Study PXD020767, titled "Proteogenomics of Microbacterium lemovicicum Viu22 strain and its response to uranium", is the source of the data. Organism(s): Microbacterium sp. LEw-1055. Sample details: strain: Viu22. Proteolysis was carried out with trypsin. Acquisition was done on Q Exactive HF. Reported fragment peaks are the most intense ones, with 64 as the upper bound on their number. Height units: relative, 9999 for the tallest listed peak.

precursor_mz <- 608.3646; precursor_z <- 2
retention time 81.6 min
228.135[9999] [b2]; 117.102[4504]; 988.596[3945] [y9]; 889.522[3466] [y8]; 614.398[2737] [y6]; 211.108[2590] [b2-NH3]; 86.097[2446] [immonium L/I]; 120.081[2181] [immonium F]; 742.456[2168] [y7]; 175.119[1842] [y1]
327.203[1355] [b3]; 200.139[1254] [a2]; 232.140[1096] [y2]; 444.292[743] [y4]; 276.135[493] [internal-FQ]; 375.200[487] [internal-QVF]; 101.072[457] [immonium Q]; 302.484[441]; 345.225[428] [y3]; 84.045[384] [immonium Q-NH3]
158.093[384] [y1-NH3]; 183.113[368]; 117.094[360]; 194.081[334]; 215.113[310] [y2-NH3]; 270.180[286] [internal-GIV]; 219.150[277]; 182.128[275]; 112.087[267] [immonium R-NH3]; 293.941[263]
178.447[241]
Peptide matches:
1. VQVFQGIVIGR - 0.99
PTMs: none; Molecular formula: C56H94N16O14; Intensity explained: 85%; Cleavages seen: 8 of 10; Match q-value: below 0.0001; Observed mass: 1214.715 Da; Order taken from the database: V1-Q2, G6-I7